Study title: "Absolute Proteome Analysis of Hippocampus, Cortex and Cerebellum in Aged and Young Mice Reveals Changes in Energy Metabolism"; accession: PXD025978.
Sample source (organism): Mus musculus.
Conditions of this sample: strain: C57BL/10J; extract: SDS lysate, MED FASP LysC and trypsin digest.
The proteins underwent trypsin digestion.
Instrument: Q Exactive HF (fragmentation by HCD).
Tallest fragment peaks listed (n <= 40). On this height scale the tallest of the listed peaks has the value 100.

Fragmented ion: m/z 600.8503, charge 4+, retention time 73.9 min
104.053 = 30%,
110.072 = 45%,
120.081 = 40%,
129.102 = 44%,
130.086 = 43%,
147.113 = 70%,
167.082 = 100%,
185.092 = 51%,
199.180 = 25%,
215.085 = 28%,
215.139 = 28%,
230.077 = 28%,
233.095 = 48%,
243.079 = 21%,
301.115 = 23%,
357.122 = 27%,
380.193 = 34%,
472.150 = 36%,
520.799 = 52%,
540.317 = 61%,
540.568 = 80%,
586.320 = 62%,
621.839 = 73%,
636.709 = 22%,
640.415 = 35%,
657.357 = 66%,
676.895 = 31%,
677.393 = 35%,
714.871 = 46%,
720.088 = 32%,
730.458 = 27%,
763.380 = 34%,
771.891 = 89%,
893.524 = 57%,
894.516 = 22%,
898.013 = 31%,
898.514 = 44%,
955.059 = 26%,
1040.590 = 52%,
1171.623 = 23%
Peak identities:
110.072,immonium H
129.102,y1-18
130.086,y1-17
147.113,y1
215.139,a2
380.193,b3
540.317,y18^4+
540.568,y18^4+ isotope
636.709,y16^3+
657.357,b11^2+
676.895,y11^2+
677.393,y11^2+ isotope
720.088,y18^3+
898.013,y15^2+
898.514,y15^2+ isotope
Best match: LEHLITELVHQRDVTRSLIK, 90%
Modifications: none | Chemical formula: C106H182N32O31 | Mass error: +3.0 ppm | Bonds covered: 7 of 19 | Source protein: Cytoplasmic dynein 1 heavy chain 1 (Dync1h1, Q9JHU4) | Protein positions: 1806-1825 | Neutral mass: 2399.372 Da
Apparently also in the isolation window: EMNDAAMFYTNRVLK [z=3] - y6 730.458, y7 893.524, y8 1040.590, y9 1171.623